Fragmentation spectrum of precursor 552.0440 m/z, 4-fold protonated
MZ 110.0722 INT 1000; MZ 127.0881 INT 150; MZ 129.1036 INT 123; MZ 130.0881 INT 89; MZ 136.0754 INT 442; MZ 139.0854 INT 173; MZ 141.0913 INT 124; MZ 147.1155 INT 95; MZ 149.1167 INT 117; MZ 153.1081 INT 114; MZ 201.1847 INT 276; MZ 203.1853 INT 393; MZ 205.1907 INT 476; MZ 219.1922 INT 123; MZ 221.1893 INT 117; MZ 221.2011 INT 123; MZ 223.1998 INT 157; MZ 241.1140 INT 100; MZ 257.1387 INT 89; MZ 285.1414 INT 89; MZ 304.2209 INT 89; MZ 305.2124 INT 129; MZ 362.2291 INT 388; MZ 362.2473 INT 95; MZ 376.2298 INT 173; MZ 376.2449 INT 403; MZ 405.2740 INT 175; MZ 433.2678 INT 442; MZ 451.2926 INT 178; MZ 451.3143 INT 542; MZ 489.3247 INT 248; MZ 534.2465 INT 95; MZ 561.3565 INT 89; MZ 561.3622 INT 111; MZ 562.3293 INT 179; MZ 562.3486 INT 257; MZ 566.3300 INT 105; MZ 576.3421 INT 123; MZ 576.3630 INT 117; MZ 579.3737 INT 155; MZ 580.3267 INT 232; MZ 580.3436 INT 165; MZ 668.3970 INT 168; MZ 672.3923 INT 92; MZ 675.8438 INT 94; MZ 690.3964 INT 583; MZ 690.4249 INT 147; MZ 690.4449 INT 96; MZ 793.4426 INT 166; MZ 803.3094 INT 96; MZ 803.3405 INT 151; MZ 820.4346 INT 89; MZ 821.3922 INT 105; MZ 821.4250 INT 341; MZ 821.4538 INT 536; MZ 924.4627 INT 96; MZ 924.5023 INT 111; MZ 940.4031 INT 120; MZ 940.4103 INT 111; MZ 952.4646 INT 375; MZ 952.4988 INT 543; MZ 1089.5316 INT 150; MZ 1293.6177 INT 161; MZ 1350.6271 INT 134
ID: [iTRAQ8plex]-ALSNMMHFGGYIQK[iTRAQ8plex] 99%
Modifications: an iTRAQ 8-plex tag on the N-terminus and an iTRAQ 8-plex tag on K14
Formula: C85[13C]14H157N25[15N]2O25S2
Calculated mass: 2204.1696 Da
Error: -10.3 ppm
Intensity explained: 44%
Bonds covered: 11 of 13
Measured neutral mass: 2204.147 Da
Fragment ions:
imm(H): 110.0722
imm(Y): 136.0754
intact tag: 305.2124
b1: 376.2449
y1: 451.3143
b2: 489.3247
y2-H2O: 561.3622
y2-NH3: 562.3486
b3: 576.3630
y2: 579.3737
b4-H2O: 672.3923
b10²⁺: 675.8438
b4: 690.3964
a5: 793.4426
b5: 821.4538
b6: 952.4988
b7: 1089.5316
b9: 1293.6177
b10: 1350.6271

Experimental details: The sample was prepared from Felis catus. Cats were orally infected with Toxoplasma gondii PRU cysts or given PBS, and six organs were harvested on day 7 post-infection. iTRAQ 8-plex proteomics compared infected and control cats in each organ. Recorded for this sample: time: 7 days post-infection. The peptides result from digestion with trypsin. Acquisition was done on TripleTOF 5600.